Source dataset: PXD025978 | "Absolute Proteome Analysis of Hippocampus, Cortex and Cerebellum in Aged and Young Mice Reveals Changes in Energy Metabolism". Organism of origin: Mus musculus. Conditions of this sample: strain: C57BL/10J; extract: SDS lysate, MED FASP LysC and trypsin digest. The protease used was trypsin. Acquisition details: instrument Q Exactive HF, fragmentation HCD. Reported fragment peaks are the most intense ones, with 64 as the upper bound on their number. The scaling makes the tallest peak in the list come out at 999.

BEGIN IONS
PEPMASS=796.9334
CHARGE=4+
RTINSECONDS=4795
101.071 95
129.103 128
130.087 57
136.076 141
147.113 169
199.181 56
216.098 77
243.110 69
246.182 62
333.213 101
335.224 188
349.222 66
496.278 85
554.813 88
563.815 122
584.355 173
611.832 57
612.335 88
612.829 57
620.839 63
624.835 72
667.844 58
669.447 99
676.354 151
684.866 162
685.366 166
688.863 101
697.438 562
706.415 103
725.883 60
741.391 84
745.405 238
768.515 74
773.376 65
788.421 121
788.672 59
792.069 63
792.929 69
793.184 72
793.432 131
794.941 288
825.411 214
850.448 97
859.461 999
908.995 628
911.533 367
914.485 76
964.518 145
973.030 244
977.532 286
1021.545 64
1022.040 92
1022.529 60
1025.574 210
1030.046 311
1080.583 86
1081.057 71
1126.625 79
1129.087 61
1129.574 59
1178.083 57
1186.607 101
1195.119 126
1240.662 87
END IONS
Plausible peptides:
1. LIRSNLVDNTNQVEVLQRDPSSPLYSVK (confidence 99%)
Chemical formula: C138H230N40O46
Monoisotopic mass: 3183.6888 Da
Mass error: +4.9 ppm
Bond coverage: 18 of 27
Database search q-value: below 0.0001
Neutral mass: 3183.704 Da
Matched peaks: {"Imm-Q": 101.071, "y1-H2O": 129.103, "y1-NH3": 130.087, "Imm-Y": 136.076, "y1": 147.113, "a2": 199.181, "internal NT": 216.098, "internal NQ": 243.110, "y2": 246.182, "y3": 333.213, "b6(2+)": 349.222, "y4": 496.278, "b10-H2O(2+)": 554.813, "b10(2+)": 563.815, "b5": 584.355, "b11-H2O(2+)": 611.832, "b11(2+)": 620.839, "y11(2+)": 624.835, "b12-NH3(2+)": 676.354, "b12(2+)": 684.866, "b12(2+) 13C": 685.366, "y12(2+)": 688.863, "b6": 697.438, "y6": 706.415, "b13-NH3(2+)": 725.883, "y13(2+)": 745.405, "y14(2+)": 794.941, "y15-H2O(2+)": 850.448, "y15(2+)": 859.461, "y16(2+)": 908.995, "b8": 911.533, "y17-NH3(2+)": 964.518, "y17(2+)": 973.030, "y9": 977.532, "b9": 1025.574, "y18(2+)": 1030.046, "b10": 1126.625, "y20-NH3(2+)": 1129.087, "b11": 1240.662}